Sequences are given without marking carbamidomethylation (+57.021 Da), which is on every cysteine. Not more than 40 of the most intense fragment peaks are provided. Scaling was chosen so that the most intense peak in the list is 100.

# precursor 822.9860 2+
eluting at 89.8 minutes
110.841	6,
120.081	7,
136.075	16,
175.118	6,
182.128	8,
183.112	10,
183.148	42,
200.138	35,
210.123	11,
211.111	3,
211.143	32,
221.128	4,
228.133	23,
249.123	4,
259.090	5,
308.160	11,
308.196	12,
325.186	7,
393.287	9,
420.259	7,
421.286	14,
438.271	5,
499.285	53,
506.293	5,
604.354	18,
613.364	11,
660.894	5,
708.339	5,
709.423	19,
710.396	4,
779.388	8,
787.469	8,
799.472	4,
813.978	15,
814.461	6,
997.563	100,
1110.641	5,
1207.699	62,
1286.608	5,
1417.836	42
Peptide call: QVPLPIPTSVPELVR (prob. 99%)
Share of listed intensity explained: 80%
Backbone bonds with an ion: 7 of 14
Measured neutral mass: 1643.957 Da
Residues the ladder does not order: Q1-V2, P7-V10, P11-V14
Ion assignments:
- 175.118: y1
- 183.148: internal-PL-CO
- 200.138: a2
- 210.123: b2-H2O
- 211.143: internal-PL
- 228.133: b2
- 308.160: b3-NH3
- 308.196: internal-PLP
- 325.186: b3
- 420.259: b4-H2O
- 438.271: b4
- 499.285: y9²⁺
- 604.354: y11²⁺
- 613.364: y5
- 660.894: y12²⁺
- 709.423: y13²⁺
- 813.978: precursor-H2O²⁺
- 997.563: y9
- 1110.641: y10
- 1207.699: y11
- 1417.836: y13

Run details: Taxon: Marchantia polymorpha. Experimental condition: run type: fraction series; material: thallus with rhizoids; pooled conditions: Tak-1, Tak-2, Mpfer-1, Mpmri-1; extract: strong cation exchange fractionation; fraction: SCX fraction 7. Peptides were produced with trypsin as the protease. Setup: Q Exactive Plus, HCD.